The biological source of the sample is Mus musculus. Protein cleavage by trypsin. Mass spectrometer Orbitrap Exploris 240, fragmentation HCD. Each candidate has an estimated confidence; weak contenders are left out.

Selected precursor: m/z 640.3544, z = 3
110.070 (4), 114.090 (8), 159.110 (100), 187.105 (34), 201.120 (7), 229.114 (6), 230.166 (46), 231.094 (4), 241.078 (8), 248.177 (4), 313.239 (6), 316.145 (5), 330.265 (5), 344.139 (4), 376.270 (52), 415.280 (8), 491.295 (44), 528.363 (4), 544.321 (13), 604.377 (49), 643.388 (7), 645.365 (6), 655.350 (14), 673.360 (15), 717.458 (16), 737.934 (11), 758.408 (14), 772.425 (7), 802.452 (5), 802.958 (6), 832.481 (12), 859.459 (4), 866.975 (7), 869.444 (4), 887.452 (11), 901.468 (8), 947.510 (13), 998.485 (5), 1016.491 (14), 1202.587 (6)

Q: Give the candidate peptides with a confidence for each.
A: SVEEGK(+229.16)IDDILDK(+229.16)
Conf.: confident

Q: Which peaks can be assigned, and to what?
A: 159.110 a2, 187.105 b2, 201.120 int VE-CO, 229.114 int VE, 230.166 cleaved tag, 316.145 b3, 344.139 int IDD, 376.270 y1, 415.280 int GK(+229.16), 491.295 y2, 528.363 int GK(+229.16)I, 544.321 int EGK(+229.16), 604.377 y3, 643.388 int GK(+229.16)ID, 673.360 int EEGK(+229.16), 717.458 y4, 737.934 y9++, 802.452 y10++, 802.958 y10++ isotope, 832.481 y5, 859.459 b6, 866.975 y11++, 947.510 y6, 1202.587 b9

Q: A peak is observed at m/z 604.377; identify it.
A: You are looking at y3 at m/z 604.377, which corresponds to the last 3 residues (LDK), charge 1+.

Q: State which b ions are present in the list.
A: b2, b3, b6 and b9.

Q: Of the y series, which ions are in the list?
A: y1, y2, y3, y4, y5, y6, y9, y10 and y11.